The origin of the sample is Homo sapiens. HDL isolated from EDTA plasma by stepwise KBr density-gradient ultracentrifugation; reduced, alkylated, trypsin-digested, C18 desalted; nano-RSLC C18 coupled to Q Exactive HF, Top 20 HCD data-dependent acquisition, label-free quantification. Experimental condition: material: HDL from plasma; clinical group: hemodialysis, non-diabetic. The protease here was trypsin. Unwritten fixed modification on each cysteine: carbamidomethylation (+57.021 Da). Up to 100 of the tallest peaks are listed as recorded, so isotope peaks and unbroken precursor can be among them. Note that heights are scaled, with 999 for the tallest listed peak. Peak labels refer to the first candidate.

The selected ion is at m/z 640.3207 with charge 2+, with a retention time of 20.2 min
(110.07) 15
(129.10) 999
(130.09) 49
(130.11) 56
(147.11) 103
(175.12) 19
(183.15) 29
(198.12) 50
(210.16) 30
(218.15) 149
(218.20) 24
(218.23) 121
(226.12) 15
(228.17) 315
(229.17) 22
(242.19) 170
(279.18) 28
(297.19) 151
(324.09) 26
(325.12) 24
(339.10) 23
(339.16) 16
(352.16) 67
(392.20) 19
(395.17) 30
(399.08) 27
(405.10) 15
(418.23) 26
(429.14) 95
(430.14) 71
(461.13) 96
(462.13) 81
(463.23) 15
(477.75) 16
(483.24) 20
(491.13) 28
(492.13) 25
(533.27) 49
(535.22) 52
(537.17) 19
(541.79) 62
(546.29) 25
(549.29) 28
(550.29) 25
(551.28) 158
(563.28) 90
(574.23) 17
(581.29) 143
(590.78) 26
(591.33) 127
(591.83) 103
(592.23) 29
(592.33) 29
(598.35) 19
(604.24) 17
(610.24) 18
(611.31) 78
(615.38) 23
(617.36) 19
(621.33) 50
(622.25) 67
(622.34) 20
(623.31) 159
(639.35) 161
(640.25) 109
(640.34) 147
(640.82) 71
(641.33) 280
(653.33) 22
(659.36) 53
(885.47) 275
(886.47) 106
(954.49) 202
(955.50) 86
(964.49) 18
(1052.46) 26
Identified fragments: y1-H2O at 129.10, y1-NH3 at 130.09, y1-H2O isotope at 130.11, y1 at 147.11, b2-H2O at 210.16, y2 at 218.15, b2 at 228.17, b2 isotope at 229.17, b3-H3PO4 at 297.19, b3 at 395.17, y4 at 418.23, y9-H3PO4++ at 477.75, y10-H3PO4++ at 541.79, y5 at 546.29, y10++ at 590.78, prec-H3PO4++ at 591.33, b5-NH3 at 604.24, y6 at 659.36, y8 at 885.47, y8 isotope at 886.47, y9-H3PO4 at 954.49, y9-H3PO4 isotope at 955.50, y9 at 1052.46
Potential peptides:
- VKS(ph)PELQAEAK | very high
Calculated monoisotopic mass: 1278.6221 Da; Precursor error: +3.7 ppm; Bonds covered: 8 of 10; Protein match: Apolipoprotein A-II (APOA2, P02652); Location: 52-62; Measured neutral mass: 1278.627 Da; Order taken from the database: P4-E5, A8-E9